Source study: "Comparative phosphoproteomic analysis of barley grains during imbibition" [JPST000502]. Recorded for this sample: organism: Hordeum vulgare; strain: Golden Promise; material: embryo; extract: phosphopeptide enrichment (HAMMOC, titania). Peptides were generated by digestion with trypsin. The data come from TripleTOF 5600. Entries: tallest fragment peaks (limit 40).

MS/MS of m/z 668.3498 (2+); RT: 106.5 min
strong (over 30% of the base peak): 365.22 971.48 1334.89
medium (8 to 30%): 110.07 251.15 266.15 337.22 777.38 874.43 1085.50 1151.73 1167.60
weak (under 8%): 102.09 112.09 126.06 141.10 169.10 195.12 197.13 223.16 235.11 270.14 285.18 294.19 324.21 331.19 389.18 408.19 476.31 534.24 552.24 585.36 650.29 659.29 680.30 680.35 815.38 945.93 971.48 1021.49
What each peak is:
* 777.38 = y7
* 389.18 = y7++
* 874.43 = y8 +P
* 971.48 = y9 +P
* 1167.60 = y11 +PV
* 266.15 = b3 +APP
* 365.22 = b4 +V
* 141.10 = a2
* 337.22 = a4
* 197.13 = internal PV
Peptide candidates:
1) APPVPPPPEGSYK	90%
Mods: none
Molecular formula: C63H94N14O18
Calculated mass: 1334.6871 Da
Precursor mass error: -1.5 ppm
Share of listed intensity explained: 53%
Bond coverage: 5 of 12
Order not fixed by the main ion series: A1-P2, P7-K13